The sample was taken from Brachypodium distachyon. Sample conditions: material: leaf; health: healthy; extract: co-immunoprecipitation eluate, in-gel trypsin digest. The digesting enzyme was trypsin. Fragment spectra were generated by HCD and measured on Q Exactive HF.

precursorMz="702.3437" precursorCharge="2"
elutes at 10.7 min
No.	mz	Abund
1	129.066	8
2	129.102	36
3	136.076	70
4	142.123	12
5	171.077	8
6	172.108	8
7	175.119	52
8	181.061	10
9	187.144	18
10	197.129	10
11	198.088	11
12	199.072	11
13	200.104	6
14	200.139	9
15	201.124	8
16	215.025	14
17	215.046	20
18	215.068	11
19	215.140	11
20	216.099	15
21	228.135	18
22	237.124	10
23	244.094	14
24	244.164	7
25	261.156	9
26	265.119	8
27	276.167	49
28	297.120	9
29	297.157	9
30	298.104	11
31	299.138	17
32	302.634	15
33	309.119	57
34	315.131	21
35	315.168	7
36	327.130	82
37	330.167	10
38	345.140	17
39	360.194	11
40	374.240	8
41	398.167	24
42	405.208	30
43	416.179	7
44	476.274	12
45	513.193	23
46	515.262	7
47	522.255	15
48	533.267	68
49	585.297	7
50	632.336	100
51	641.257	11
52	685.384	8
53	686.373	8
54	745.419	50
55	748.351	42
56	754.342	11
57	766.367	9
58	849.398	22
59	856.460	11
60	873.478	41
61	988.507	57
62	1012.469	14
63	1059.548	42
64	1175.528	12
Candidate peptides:
#1 ESQADQIVQETR | 0.99
PTMs: none
Chemical formula: C56H94N18O24
Precursor error: +2.9 ppm
Intensity explained: 59%
Backbone bonds with an ion: 9 of 11
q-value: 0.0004
From protein: Glutamyl-tRNA(Gln) amidotransferase subunit B, chloroplastic/mitochondrial (LOC100835563, I1ILA4)
Organism: Brachypodium distachyon
Observed mass: 1402.673 Da
Fragment annotation: QA-CO internal at 172.108, y1 at 175.119, SQ-H2O internal at 198.088, b2-H2O at 199.072, QA internal at 200.104, VQ-CO internal at 200.139, SQ internal at 216.099, VQ internal at 228.135, DQ internal at 244.094, y2 at 276.167, QAD internal at 315.131, b3-H2O at 327.130, b3 at 345.140, b4-H2O at 398.167, y3 at 405.208, b4 at 416.179, b5-H2O at 513.193, y4-H2O at 515.262, y4 at 533.267, y10-H2O²⁺ at 585.297, y5 at 632.336, b6-H2O at 641.257, y6 at 745.419, b7-H2O at 754.342, y7-NH3 at 856.460, y7 at 873.478, y8 at 988.507, y9 at 1059.548